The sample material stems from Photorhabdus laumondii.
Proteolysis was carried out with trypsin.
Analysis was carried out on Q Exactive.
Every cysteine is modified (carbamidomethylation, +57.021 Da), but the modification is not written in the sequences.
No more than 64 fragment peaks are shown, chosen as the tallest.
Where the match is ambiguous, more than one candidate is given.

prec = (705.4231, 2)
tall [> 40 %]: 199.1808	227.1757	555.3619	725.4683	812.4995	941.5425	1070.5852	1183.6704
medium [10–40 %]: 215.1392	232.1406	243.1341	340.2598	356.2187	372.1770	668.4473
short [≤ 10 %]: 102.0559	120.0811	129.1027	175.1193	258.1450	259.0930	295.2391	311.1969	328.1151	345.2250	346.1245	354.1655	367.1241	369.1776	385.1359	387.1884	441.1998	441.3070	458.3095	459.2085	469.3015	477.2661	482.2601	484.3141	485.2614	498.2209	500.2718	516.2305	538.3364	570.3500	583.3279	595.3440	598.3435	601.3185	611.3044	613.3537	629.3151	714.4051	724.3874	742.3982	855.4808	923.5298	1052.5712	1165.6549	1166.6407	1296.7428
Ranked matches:
* LLLEESGLPLIGR, 99%
Modified residues: none
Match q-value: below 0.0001
Source protein: LexA repressor (lexA, Q7MZB8)
Position in protein: 68-80
Species: Photorhabdus laumondii
Measured neutral mass: 1408.832 Da
Order not fixed by the main ion series: none
Peak annotations:
102.0559 → immonium E
175.1193 → y(1)
199.1808 → a(2)
215.1392 → internal LE-CO
227.1757 → b(2)
232.1406 → y(2)
243.1341 → internal LE
258.1450 → internal SGL
259.0930 → internal EE
328.1151 → internal EES-H2O
340.2598 → b(3)
345.2250 → y(3)
346.1245 → internal EES
354.1655 → internal LEE-H2O
356.2187 → internal LLE
372.1770 → internal LEE
387.1884 → internal ESGL
441.3070 → a(4)
458.3095 → y(4)
459.2085 → internal LEES
469.3015 → b(4)
485.2614 → internal LLEE
538.3364 → y(5)-NH3
555.3619 → y(5)
570.3500 → a(5)
583.3279 → y(11)-H2O^2
598.3435 → b(5)
668.4473 → y(6)
714.4051 → a(7)
724.3874 → b(7)-H2O
725.4683 → y(7)
742.3982 → b(7)
812.4995 → y(8)
855.4808 → b(8)
923.5298 → y(9)-H2O
941.5425 → y(9)
1052.5712 → y(10)-H2O
1070.5852 → y(10)
1165.6549 → y(11)-H2O
1166.6407 → y(11)-NH3
1183.6704 → y(11)
1296.7428 → y(12)